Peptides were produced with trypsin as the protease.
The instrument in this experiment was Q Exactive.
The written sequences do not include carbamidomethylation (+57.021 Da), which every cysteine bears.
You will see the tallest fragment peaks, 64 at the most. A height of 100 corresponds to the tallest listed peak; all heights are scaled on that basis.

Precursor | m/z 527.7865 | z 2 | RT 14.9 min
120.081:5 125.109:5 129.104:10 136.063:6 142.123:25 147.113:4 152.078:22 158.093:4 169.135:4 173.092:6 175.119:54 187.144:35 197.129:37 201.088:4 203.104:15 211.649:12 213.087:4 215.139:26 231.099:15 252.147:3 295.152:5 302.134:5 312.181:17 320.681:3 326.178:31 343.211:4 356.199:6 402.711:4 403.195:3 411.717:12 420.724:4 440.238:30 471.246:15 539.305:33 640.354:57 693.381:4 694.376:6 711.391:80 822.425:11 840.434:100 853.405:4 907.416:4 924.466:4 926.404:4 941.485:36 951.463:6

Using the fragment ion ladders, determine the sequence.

The precursor ion (m/z 527.7865, charge 2+) has a neutral mass of 1053.558 Da.

y-ion ladder, read starting at the C-terminus, from H2O plus a proton (19.018):
y1 175.119: +156.101 = R
y2 312.181: +137.062 = H
y3 440.238: +128.057 = Q
y4 539.305: +99.067 = V
y5 640.354: +101.049 = T
y6 711.391: +71.037 = A
y7 840.434: +129.043 = E
y8 941.485: +101.051 = T
From the last y ion to the intact peptide (MH+): 113.08 = L/I

Sequence matched: LTEATVQHR (theoretical mass 1053.557 Da). Caveat: nothing in these steps tells L from I.

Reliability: 99%
Peaks accounted for:
158.093 → y1-NH3
173.092 → internal AT
175.119 → y1
187.144 → a2
197.129 → b2-H2O
201.088 → internal EA
203.104 → internal TE-CO
213.087 → internal TE-H2O
215.139 → b2
231.099 → internal TE
295.152 → y2-NH3
302.134 → internal TEA
312.181 → y2
320.681 → y5^2
356.199 → y6^2
411.717 → y7-H2O^2
420.724 → y7^2
440.238 → y3
471.246 → y8^2
539.305 → y4
640.354 → y5
693.381 → y6-H2O
711.391 → y6
822.425 → y7-H2O
840.434 → y7
941.485 → y8